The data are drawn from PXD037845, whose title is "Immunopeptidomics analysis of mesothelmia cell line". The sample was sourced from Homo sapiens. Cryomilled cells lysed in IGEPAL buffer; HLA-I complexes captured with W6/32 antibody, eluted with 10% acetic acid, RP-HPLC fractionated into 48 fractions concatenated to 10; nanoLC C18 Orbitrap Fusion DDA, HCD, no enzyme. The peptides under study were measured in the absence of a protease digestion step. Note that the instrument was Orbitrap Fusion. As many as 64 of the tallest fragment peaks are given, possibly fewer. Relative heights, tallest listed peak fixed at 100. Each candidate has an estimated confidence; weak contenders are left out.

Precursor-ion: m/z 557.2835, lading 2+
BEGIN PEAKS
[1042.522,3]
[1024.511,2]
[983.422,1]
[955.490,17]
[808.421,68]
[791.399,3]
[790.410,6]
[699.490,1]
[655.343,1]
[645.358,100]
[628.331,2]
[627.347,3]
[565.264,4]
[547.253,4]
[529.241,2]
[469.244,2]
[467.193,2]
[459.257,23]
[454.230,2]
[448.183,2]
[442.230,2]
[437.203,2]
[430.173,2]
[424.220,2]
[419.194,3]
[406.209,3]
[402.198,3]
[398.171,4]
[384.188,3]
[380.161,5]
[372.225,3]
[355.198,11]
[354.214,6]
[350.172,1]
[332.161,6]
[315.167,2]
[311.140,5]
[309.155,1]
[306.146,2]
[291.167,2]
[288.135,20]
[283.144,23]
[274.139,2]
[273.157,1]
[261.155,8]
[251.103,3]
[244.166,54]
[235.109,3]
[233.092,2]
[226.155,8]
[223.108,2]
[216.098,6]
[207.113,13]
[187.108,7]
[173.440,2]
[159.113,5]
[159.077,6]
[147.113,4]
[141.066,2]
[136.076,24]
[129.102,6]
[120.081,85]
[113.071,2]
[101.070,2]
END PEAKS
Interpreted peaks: 101.070: immonium Q | 120.081: immonium F | 129.102: y1-H2O | 136.076: immonium Y | 141.066: b2-H2O | 147.113: y1 | 159.077: b2 | 159.113: internal-SV-CO | 187.108: internal-SV | 207.113: internal-SF-CO | 216.098: internal-SQ | 223.108: internal-YS-CO | 226.155: y2-H2O | 233.092: internal-YS-H2O | 235.109: internal-SF | 244.166: y2 | 251.103: internal-YS | 274.139: internal-SVS | 283.144: internal-FY-CO | 288.135: b3-H2O | 306.146: b3 | 311.140: internal-FY | 315.167: internal-VSQ | 332.161: internal-YSV-H2O | 350.172: internal-YSV | 354.214: y3-H2O | 355.198: y3-NH3 | 372.225: y3 | 380.161: internal-SFY-H2O | 398.171: internal-SFY | 402.198: internal-SVSQ | 437.203: internal-YSVS | 442.230: y4-NH3 | 459.257: y4 | 469.244: y8-H2O++ | 627.347: y6-H2O | 628.331: y6-NH3 | 645.358: y6 | 790.410: y7-H2O | 791.399: y7-NH3 | 808.421: y7 | 955.490: y8 | 1024.511: y9-H2O | 1042.522: y9
Candidate peptides:
  ASFYSVSQPK - very high, 99%
Elemental formula: C51H76N12O16; Monoisotopic mass: 1112.5502 Da; Mass error: +2.0 ppm; Intensity explained: 92%; Bonds covered: 8 of 9; Protein match: Treslin (TICRR, Q7Z2Z1); Residues: 1027-1036; Taxon: Homo sapiens; Neutral mass: 1112.552 Da